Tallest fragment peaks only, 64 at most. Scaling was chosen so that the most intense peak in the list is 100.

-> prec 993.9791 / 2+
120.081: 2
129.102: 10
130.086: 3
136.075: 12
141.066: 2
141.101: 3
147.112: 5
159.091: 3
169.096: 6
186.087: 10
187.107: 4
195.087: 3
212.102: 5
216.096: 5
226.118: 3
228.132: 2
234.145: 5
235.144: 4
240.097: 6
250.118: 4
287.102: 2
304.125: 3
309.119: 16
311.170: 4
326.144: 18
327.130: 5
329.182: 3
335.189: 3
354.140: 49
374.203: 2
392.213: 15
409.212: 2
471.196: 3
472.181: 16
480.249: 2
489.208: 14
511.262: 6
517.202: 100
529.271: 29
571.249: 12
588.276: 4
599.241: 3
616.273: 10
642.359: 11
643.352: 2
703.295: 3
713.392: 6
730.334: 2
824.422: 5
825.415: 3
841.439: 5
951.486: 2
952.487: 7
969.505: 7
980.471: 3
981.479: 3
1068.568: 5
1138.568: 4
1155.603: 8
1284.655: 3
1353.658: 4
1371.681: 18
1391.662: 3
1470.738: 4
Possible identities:
- (pyro)-QGANYVSESVQQALHGTSK - 0.99
Calculated mass: 1985.9443 Da
Explained intensity: 80%
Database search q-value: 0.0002
Neutral mass: 1985.944 Da
Annotated peaks: y1-H2O = 129.10 | y1-NH3 = 130.09 | Y immonium = 136.08 | a2 = 141.07 | y1 = 147.11 | internal VS-H2O = 169.10 | internal AN = 186.09 | internal VS = 187.11 | internal HG = 195.09 | a3 = 212.10 | internal VQ = 228.13 | y2 = 234.15 | b3 = 240.10 | a4 = 326.14 | y3 = 335.19 | b4 = 354.14 | y4-H2O = 374.20 | y4 = 392.21 | a5 = 489.21 | y5-H2O = 511.26 | b5 = 517.20 | y5 = 529.27 | a6 = 588.28 | b6-NH3 = 599.24 | b6 = 616.27 | y6 = 642.36 | b7 = 703.30 | y7 = 713.39 | y8-NH3 = 824.42 | y8 = 841.44 | y9-H2O = 951.49 | y9-NH3 = 952.49 | y9 = 969.51 | y10 = 1068.57 | y11-NH3 = 1138.57 | y11 = 1155.60 | y12 = 1284.66 | y13-H2O = 1353.66 | y13 = 1371.68 | y14 = 1470.74

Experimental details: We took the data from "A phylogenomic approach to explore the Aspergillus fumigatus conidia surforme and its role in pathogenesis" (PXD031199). Proteins were proteolysed with trypsin. Analysis was carried out on Q Exactive HF.